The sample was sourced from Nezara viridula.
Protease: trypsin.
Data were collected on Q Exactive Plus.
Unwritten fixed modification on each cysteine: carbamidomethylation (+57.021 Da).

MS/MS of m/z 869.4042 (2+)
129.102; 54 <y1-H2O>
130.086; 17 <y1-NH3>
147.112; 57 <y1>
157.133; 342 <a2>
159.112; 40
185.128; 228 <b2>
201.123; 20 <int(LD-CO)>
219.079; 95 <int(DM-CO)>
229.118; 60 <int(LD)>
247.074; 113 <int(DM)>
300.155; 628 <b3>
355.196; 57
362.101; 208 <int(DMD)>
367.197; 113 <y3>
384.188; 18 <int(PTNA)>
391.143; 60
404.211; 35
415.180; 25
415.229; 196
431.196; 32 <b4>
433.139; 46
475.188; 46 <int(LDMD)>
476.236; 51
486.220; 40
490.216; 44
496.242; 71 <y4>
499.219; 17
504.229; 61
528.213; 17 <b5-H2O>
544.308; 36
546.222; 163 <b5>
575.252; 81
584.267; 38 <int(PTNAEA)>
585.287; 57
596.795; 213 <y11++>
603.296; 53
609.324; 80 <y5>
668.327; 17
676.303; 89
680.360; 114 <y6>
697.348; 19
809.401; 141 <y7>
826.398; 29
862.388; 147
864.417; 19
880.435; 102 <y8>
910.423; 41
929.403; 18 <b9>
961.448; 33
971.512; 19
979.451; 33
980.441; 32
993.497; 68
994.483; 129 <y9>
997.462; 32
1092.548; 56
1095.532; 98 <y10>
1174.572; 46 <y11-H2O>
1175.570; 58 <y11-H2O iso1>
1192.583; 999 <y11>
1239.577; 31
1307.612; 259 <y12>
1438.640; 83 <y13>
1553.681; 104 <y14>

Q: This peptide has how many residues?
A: The peptide has 16 residues.

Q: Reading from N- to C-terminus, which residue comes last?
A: Lysine (K)

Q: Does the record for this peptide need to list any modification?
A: No.

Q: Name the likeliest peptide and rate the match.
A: ALDMDPTNAEALEGYK, 99%

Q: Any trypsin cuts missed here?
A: Missed sites: 0.

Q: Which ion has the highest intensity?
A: The identity of the m/z 1192.583 peak is y11: the last 11 residues (PTNAEALEGYK), charge 1+.

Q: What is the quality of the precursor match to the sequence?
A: We calculate m/z 869.4036, so the error is +0.7 ppm.

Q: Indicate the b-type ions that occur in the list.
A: b2, b3, b4, b5 and b9.